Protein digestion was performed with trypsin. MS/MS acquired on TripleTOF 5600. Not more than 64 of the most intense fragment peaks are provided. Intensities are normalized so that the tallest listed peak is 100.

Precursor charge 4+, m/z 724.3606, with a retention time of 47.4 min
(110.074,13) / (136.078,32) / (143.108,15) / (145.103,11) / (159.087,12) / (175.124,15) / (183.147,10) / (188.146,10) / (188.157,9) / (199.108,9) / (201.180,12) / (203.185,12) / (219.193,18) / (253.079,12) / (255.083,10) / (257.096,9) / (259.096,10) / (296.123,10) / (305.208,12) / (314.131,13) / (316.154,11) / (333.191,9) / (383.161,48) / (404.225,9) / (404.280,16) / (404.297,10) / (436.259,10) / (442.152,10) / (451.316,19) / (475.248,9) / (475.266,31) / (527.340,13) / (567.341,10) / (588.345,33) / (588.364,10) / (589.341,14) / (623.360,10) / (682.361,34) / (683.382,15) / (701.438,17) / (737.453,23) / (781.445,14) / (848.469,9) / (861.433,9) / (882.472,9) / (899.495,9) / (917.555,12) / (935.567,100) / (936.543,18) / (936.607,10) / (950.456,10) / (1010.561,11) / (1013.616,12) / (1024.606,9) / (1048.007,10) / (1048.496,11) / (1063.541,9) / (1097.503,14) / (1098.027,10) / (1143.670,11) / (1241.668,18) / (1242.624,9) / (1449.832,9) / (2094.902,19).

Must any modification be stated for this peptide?
Yes. Present: an iTRAQ 8-plex tag on the N-terminus.

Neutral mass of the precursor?
2893.413 Da. Working: subtract the proton mass 1.00728 from the m/z, then multiply by 4.

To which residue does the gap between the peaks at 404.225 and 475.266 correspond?
The separation is 71.041, consistent with alanine (A) at residue mass 71.037.

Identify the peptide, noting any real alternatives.
1. [iTRAQ8plex]-VYDVTQYLDDHPGGDDVILAATGR (0.99)

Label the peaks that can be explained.
333.191 (y3 +TGR), 404.225 (y4 +A), 475.266 (y5 +A), 588.345 (y6 +L), 701.438 (y7 +I), 1241.668 (y13), 861.433 (y17²⁺), 404.280 (b1 +[iTRAQ8plex]-V), 567.341 (b2 +Y), 682.361 (b3 +D), 781.445 (b4 +V), 882.472 (b5 +T), 1010.561 (b6 +Q), 1097.503 (b17²⁺), 1048.496 (y20-H2O²⁺), 1098.027 (y21-H2O²⁺), 316.154 (int DVT), 110.074 (immonium H), 136.078 (immonium Y)

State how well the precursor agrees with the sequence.
We calculate m/z 724.3673, so the error is -9.2 ppm.

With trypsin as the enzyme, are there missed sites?
Missed cleavages: none.

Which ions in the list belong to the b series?
b1, b2, b3, b4, b5, b6 and b17.

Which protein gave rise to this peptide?
Cytochrome b5 heme-binding domain-containing protein (Ahy_A05g024113, A0A445D573), residues 30 to 53 (shared; other genes: 1).